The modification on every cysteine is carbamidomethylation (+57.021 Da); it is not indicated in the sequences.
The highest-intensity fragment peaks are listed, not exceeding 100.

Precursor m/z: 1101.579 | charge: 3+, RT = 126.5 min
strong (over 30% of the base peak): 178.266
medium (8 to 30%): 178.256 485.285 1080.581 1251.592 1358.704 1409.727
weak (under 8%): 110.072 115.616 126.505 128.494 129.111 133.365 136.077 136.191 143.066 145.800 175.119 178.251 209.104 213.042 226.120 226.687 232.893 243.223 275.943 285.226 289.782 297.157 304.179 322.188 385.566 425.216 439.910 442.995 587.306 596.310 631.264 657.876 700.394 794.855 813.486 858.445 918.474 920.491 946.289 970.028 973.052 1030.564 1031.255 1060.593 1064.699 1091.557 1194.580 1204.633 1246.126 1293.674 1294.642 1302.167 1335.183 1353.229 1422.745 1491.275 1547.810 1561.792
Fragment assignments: 110.072 Imm-H, 175.119 y1, 209.104 b2, 304.179 b3-H2O, 322.188 b3, 485.285 y5, 587.306 b5, 700.394 b6, 813.486 b7, 920.491 b16++, 970.028 b17++, 973.052 y18++, 1030.564 y19++, 1194.580 y11, 1251.592 y12, 1293.674 y24-NH3++, 1302.167 y24++, 1358.704 y25++, 1409.727 b25++, 1422.745 y26++, 1491.275 y27++, 1547.810 y28++
Interpretation: HAIHQILEGEDDRLIVVIGPCSIHDPAAAR
Match confidence: 0.90
Mods: only the fixed ones
Elemental formula: C143H232N44O44S
Backbone bonds with an ion: 14 of 29
Source protein: Phospho-2-dehydro-3-deoxyheptonate aldolase (aroG, Q2K7N7)
Position in protein: 41-70
Stretches of unproven order: H1-A2, E8-D11, R13-V16, P20-D25, P26-A29

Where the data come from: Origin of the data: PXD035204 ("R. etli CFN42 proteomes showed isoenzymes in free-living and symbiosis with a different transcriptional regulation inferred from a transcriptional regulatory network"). Derived from Rhizobium etli CFN 42. Sample details: strain: CFN42; material: bacteroids from root nodules; setting: symbiosis with Phaseolus vulgaris; time: 18 days post-inoculation. The digesting enzyme was trypsin. The spectra come from LTQ, and fragmentation was by HCD.